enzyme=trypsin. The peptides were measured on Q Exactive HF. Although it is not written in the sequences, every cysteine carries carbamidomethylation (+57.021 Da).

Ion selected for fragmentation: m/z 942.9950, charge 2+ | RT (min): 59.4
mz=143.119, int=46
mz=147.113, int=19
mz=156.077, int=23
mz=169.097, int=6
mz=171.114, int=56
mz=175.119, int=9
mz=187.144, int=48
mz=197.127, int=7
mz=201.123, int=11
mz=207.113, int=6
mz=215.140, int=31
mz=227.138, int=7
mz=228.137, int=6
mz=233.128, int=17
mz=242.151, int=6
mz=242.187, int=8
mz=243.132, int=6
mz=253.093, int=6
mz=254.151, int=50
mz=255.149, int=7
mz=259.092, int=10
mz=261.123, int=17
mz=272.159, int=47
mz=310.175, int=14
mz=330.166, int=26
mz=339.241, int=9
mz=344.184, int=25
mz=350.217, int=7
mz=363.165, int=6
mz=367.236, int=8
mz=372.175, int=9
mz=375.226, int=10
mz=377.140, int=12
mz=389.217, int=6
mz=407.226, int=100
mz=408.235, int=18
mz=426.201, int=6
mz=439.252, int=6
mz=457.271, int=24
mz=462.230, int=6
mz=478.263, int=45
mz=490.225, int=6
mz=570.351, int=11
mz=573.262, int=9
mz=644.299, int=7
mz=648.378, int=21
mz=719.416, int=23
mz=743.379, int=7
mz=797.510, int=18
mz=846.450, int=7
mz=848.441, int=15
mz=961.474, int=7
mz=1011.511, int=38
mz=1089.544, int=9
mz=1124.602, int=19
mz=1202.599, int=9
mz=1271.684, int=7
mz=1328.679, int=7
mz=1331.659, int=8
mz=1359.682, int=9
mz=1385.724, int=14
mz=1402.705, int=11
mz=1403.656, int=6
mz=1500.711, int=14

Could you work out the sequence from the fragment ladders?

Neutral precursor mass: 1883.975 Da, from m/z 942.9950 at charge 2+.

y ladder, starting at 19.018 for water plus a proton, read from the C-terminus:
y1 147.113: +128.095 = K
y2 310.175: +163.062 = Y
y3 407.226: +97.051 = P
y4 478.263: +71.037 = A
y6 648.378: +170.115 = possibly A + V, or G + L/I
y7 719.416: +71.038 = A
y8 848.441: +129.025 = E
y9 1011.511: +163.070 = Y
y10 1124.602: +113.091 = L/I
y11 1271.684: +147.082 = F
y 1385.724: +114.040 = a mass that would fit N, or G + G
Gap from the last y ion to MH+: 499.26 = a stretch that the mass alone does not identify

The b ions, taken from the N-terminus, build up from a proton (1.007):
b2 171.114: +170.107 = possibly A + V, or G + L/I
b3 272.159: +101.045 = T

The complement of y 1385.724 lies 228.11 from b 272.159: possibly D + L/I, or E + V, or M + P

Sequence with mass gaps: [170.107]T[228.11][114.040]FLYEA[170.115]APYK. Each L may be isoleucine.

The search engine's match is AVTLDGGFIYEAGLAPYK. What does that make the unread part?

170.107 Da is AV, whose residues add up to 170.106.
228.11 Da is LD, whose residues add up to 228.111.
114.040 Da is GG, whose residues add up to 114.043.
170.115 Da is GL, whose residues add up to 170.106.
Whole peptide: calculated 1883.967 Da, measured 1883.975.

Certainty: 0.99
Peaks accounted for: a(2)+ = 143.119, y(1)+ = 147.113, int AP = 169.097, b(2)+ = 171.114, int TL-CO = 187.144, int TL-H2O = 197.127, int VT = 201.123, int TL = 215.140, int PY-CO = 233.128, int AGL = 242.151, b(3)-H2O+ = 254.151, int PY = 261.123, b(3)+ = 272.159, y(2)+ = 310.175, int TLD = 330.166, b(4)-H2O+ = 367.236, y(3)-H2O+ = 389.217, y(3)+ = 407.226, y(4)+ = 478.263, y(6)+ = 648.378, y(7)+ = 719.416, b(8)-H2O+ = 743.379, y(8)+ = 848.441, y(9)+ = 1011.511, y(10)+ = 1124.602, y(11)+ = 1271.684, y(12)+ = 1328.679, y(13)+ = 1385.724, y(14)+ = 1500.711